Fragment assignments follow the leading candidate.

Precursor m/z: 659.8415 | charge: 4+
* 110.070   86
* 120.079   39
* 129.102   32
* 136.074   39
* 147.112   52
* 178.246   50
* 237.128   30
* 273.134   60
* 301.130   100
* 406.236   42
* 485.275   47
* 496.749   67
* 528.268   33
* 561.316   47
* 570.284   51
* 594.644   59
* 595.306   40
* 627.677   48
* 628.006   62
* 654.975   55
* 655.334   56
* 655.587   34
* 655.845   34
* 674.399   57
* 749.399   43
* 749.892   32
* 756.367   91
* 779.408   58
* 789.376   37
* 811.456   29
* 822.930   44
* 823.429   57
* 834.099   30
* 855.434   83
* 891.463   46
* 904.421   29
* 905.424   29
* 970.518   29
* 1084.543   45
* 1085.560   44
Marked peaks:
ion	m/z
y1	147.112
y5	561.316
y6	674.399
y7	811.456
y7++	406.236
y9++	485.275
y10	1084.543
y14++	749.399
y15++	822.930
y16++	891.463
y16+++	594.644
y17+++	627.677
y22+++	779.408
b2	301.130
b7	756.367
b8	855.434
b9++	496.749
b10++	570.284
b18+++	654.975
y1-H2O	129.102
a2	273.134
precursor-H2O++++	655.334
precursor-NH3++++	655.587
immonium H	110.070
immonium F	120.079
immonium Y	136.074
y17+++ iso1	628.006
y15++ iso1	823.429
Peptide call: HYAGVLDVHFVSNIDGTHIAETLK
Probability correct: 90%
Modifications: none | Chemical formula: C119H182N32O36 | Share of listed intensity explained: 78% | Backbone bonds with an ion: 11 of 23 | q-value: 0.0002

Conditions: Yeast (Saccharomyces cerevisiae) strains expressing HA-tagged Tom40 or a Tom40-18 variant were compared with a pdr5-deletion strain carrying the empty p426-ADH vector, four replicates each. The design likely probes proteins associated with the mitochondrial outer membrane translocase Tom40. Proteins were proteolysed with trypsin. Fragmentation mode: HCD.